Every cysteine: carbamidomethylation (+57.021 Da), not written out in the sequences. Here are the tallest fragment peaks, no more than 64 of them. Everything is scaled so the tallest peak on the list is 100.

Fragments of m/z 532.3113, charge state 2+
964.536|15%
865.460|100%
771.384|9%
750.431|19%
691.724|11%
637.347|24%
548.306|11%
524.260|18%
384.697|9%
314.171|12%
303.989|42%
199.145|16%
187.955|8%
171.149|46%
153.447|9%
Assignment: VVFLGNMKR
Confidence: 80%
Observed mass: 1062.608 Da
What each peak is:
548.306  y(4)
865.460  y(7)
964.536  y(8)
199.145  b(2)
171.149  a(2)
Looks chimeric with: VVDLLYWR, 2+, precursor 532.30. Ions: b(3) 314.171, y(3) 524.260, y(4) 637.347, y(5) 750.431

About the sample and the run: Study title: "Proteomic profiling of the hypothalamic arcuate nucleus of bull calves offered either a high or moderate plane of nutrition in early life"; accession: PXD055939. The sample was sourced from Bos taurus. The sample: material: hypothalamic arcuate nucleus. Digestion: trypsin. These are HCD spectra acquired on Q Exactive HF.